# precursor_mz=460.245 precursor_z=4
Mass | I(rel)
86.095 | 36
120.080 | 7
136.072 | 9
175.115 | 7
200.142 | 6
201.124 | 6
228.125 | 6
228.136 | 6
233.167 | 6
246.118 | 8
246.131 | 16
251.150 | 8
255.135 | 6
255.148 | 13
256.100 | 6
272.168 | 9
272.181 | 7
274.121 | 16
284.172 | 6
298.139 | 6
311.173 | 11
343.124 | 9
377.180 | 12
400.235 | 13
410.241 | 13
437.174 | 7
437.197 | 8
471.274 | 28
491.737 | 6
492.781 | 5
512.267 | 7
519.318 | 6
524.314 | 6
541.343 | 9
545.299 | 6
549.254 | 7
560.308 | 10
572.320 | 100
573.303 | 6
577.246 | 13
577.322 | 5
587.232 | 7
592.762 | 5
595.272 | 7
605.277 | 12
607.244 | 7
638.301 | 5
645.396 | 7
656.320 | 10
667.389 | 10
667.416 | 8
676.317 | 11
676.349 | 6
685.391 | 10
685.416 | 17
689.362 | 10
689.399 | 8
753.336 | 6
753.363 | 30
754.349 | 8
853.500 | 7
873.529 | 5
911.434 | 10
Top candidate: NLTVILSDASAPGEGEHK
Conf.: strong, 90%
PTMs: none | Formula: C78H128N22O29 | Calculated mass: 1836.9218 Da | Share of listed intensity explained: 25% | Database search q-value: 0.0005 | From protein: 5'-3' exoribonuclease 2 (XRN2, Q9H0D6) | Location: 190-207 | Neutral mass: 1836.951 Da | Stretches of unproven order: N1-L2, T3-I5, S10-A11, P12-E16, H17-K18
Labelled peaks:
mz,ion
86.095,immonium L/I
753.363,y7
410.241,b4-H2O
377.180,y7(2+)
311.173,b3-H2O
911.434,y9
541.343,b5
549.254,y11(2+)
491.737,y10(2+)
524.314,b5-NH3
284.172,y2
200.142,a2
228.136,b2
638.301,y6-H2O
592.762,y12(2+)

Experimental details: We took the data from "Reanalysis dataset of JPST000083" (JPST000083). The analysed material came from Homo sapiens. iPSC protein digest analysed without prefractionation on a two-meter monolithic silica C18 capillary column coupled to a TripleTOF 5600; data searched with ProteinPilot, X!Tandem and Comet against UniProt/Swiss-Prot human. The sample: strain: 414C2 induced pluripotent stem cell line; material: cells. Proteins were cut into peptides with trypsin. The mass spectrometer was TripleTOF 5600.